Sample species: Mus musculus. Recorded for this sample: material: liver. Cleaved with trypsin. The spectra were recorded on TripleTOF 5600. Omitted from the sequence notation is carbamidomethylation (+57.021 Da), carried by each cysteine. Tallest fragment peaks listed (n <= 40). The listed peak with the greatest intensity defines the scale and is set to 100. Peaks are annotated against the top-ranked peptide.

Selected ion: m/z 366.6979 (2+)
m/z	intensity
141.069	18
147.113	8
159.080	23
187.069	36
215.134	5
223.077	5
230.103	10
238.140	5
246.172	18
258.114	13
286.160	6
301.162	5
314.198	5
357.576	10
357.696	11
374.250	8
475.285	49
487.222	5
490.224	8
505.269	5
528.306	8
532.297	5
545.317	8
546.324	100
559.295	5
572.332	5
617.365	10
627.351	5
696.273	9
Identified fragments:
y1	147.113
b2	187.069
precursor-H2O++	357.696
y5	475.285
b6	487.222
y6-H2O	528.306
y6	546.324
y7	617.365
Putative peptide: DAATGAVK
Reliability: 95%
Mods: none
Molecular formula: C30H53N9O12
Monoisotopic mass: 731.3814 Da
Intensity explained: 55%
Cleavages seen: 5 of 7
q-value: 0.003
Protein match: Very long-chain specific acyl-CoA dehydrogenase, mitochondrial (Acadvl, P50544)
Location: 270-277